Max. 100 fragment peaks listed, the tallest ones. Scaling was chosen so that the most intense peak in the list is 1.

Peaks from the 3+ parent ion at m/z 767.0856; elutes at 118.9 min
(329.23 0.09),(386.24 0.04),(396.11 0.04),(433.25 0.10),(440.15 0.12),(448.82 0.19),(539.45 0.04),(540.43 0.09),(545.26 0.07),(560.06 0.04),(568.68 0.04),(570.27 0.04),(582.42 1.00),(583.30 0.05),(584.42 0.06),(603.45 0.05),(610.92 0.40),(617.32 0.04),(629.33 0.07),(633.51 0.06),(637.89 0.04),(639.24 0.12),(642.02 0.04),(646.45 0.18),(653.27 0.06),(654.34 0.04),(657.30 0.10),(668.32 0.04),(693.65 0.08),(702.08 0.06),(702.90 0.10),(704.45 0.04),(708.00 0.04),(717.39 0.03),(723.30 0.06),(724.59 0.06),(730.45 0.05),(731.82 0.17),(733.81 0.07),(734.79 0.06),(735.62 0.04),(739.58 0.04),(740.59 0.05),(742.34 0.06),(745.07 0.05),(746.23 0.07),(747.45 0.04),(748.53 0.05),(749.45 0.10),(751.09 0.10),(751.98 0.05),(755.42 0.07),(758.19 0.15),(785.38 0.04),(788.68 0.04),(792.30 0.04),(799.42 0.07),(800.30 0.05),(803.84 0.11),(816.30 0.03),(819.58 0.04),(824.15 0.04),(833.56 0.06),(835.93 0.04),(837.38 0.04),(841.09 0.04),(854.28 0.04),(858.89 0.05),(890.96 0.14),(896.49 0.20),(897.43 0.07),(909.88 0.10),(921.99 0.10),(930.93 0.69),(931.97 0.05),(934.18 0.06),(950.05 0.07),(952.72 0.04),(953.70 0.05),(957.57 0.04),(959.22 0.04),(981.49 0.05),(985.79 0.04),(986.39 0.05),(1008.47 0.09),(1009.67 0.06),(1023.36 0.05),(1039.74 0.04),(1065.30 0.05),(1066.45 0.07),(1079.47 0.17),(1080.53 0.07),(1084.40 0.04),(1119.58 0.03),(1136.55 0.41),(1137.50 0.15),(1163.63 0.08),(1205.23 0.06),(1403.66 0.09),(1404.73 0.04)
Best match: (tmt)-VGPP(ox)GPSGNAGPP(ox)GPP(ox)GPVGK(tmt) [70%]; alternatively none of these [30%]
Precursor neutral mass: 2298.235 Da
Matched peaks: 329.23 = b1, 386.24 = b2, 433.25 = y2, 448.82 = y7(2+), 540.43 = b10(2+), 582.42 = y10(2+), 610.92 = y11(2+), 617.32 = b12(2+), 629.33 = y4, 646.45 = y12(2+), 653.27 = b5, 731.82 = y14(2+), 751.09 = b15(2+), 799.42 = y6, 837.38 = b7, 896.49 = y7, 897.43 = y7 M+1, 957.57 = y19(2+), 1008.47 = b9, 1009.67 = b9 M+1, 1079.47 = b10, 1080.53 = b10 M+1, 1136.55 = b11, 1137.50 = b11 M+1, 1163.63 = y10, 1403.66 = b14, 1404.73 = b14 M+1

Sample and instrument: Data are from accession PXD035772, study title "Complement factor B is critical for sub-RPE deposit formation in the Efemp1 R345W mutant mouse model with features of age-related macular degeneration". The sample material stems from Mus musculus. Proteolysis was carried out with trypsin. Acquired on Orbitrap Fusion Lumos with CID. Expect fragment mass errors of up to 0.5 m/z.